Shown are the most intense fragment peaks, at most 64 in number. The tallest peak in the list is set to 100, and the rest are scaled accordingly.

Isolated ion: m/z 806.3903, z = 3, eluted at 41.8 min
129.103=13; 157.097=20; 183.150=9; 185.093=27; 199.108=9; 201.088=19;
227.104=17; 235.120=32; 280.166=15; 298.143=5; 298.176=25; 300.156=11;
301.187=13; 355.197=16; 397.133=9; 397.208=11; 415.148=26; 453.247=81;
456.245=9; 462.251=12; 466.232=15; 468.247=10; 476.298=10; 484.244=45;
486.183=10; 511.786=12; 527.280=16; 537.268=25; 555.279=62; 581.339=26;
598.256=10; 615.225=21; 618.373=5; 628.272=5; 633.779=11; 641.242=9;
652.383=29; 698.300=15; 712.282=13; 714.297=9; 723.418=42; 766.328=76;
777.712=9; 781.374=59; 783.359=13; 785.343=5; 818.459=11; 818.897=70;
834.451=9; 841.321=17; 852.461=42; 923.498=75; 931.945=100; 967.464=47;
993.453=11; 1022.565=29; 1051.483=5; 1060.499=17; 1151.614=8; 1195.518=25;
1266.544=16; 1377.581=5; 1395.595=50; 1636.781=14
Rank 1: SPLGEAPEPDSDAEVAEAAKPHLS - 95%
Mods: none
Chemical formula: C103H161N27O40
Matched intensity: 84%
Cleavages seen: 16 of 23
Protein's organism: Homo sapiens
Measured neutral mass: 2416.149 Da
Assigned peaks: 931.945: y_18^2 | 453.247: y_4 | 923.498: y_9 | 818.897: y_16^2 | 555.279: b_6 | 781.374: b_8 | 1395.595: b_14 | 967.464: y_19^2 | 484.244: b_5 | 723.418: y_7 | 852.461: y_8 | 235.120: internal PH | 652.383: y_6 | 1022.565: y_10 | 185.093: b_2 | 415.148: internal PDSD | 581.339: y_5 | 298.176: b_3 | 1195.518: b_12 | 537.268: b_6-H2O | 615.225: internal PDSDAE | 157.097: a_2 | 201.088: internal EA | 1060.499: y_21^2 | 227.104: internal PE | 355.197: b_4 | 1266.544: b_13 | 527.280: a_6 | 466.232: b_5-H2O | 280.166: b_3-H2O | 1636.781: y_16 | 511.786: y_10^2 | 462.251: y_9^2 | 993.453: b_10 | 397.208: internal PLGE | 300.156: internal LGE | 486.183: internal PDSDA | 476.298: internal KPHL | 468.247: internal PLGEA | 456.245: a_5 | 834.451: y_8-H2O | 641.242: internal PEPDSD | 199.108: internal PE-CO | 1151.614: y_11 | 1377.581: b_14-H2O | 1051.483: y_21-H2O^2 | 298.143: internal EAP

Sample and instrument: Sample organism: Homo sapiens. Fragmentation | HCD.